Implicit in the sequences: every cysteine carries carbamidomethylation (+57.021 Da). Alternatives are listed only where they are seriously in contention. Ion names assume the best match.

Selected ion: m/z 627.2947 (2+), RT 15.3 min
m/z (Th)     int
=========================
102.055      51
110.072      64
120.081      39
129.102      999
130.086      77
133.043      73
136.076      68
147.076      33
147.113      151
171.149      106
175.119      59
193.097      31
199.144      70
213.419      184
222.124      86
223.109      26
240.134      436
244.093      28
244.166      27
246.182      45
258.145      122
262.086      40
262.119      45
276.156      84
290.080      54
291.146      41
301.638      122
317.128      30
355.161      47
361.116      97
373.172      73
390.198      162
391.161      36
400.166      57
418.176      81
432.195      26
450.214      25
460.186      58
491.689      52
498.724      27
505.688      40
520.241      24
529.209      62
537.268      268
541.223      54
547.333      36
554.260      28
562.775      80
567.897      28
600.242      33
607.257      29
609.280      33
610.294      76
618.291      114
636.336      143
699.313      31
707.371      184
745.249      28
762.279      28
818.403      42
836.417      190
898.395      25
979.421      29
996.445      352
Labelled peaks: y1 +K (147.113) | y2 +E (276.156) | y3 +N (390.198) | y4 +F (537.268) | y5 +V (636.336) | y6 +A (707.371) | y7 +E (836.417) | y8 +C (996.445) | y8^2 (498.724) | y9^2 +K (562.775) | b2 +EK (258.145) | b3 +C (418.176) | y1-18 (129.102) | y1-17 (130.086) | y3-17 (373.172) | y4-17 (520.241) | y7-18 (818.403) | y8-17 (979.421) | y9-17^2 (554.260) | b2-18 (240.134) | b3-18 (400.166) | b4-18 (529.209) | b5-18 (600.242) | b6-18 (699.313) | a1 (102.055) | parent-18^2 (618.291) | int(NE) (244.093) | int(CE-28) (262.086) | int(FN) (262.119) | int(CE) (290.080) | int(CEA) (361.116) | int(FNE) (391.161) | int(CEAV) (460.186) | imm(F) (120.081) | imm(C(cam)) (133.043)
Assignment: EKCEAVFNEK
Reliability: high, 99%
PTMs: only the fixed ones
Chemical formula: C53H84N14O19S
Share of listed intensity explained: 74%
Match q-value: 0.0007

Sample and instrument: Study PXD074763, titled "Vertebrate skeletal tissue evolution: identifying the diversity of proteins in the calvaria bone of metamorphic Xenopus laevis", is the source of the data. The sample was taken from Xenopus laevis. Conditions of this sample: material: calvaria bone (frontoparietal); time: stage NF60 (metamorphic tadpole). Digestion enzyme: trypsin. Measured on Q Exactive HF-X (HCD).